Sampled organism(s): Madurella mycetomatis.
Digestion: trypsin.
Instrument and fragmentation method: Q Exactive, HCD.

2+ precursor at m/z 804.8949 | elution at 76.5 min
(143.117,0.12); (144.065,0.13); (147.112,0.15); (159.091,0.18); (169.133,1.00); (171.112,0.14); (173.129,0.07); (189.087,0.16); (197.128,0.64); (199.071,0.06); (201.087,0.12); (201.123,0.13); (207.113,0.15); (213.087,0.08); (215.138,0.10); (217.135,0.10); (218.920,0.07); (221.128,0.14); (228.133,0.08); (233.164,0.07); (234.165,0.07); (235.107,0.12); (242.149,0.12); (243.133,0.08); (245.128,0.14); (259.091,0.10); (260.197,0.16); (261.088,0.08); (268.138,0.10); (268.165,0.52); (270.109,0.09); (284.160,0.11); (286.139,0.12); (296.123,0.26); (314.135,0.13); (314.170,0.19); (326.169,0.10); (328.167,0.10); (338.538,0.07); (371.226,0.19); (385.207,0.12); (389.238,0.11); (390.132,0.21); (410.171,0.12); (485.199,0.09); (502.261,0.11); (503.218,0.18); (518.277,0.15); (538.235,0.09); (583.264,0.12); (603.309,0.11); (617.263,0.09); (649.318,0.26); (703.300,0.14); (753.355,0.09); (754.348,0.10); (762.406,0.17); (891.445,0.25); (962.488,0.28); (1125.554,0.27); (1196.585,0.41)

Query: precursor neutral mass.
1607.775 Da, which is the difference m/z − 1.00728 multiplied by 2.

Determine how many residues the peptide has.
It contains 14 residues.

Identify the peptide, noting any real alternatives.
- DTPVAYAELMEEIK (confidence 99%)

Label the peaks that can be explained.
147.112	y1
189.087	a2
199.071	b2-H2O
260.197	y2
268.165	internal-PVA
286.139	a3
296.123	b3-H2O
314.135	b3
314.170	internal-AEL
371.226	y3-H2O
389.238	y3
390.132	internal-MEE
502.261	internal-PVAYA
503.218	internal-ELME
518.277	y4
649.318	y5
762.406	y6
891.445	y7
962.488	y8
1125.554	y9
1196.585	y10

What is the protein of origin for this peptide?
Dolichol-phosphate mannosyltransferase subunit 3 (MMYC01_209649, A0A175VQR8), residues 65 to 78.

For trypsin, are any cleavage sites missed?
No, none.

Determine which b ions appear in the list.
b3.

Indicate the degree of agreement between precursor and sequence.
Calculated m/z 804.8949 implies an error of 0.0 ppm.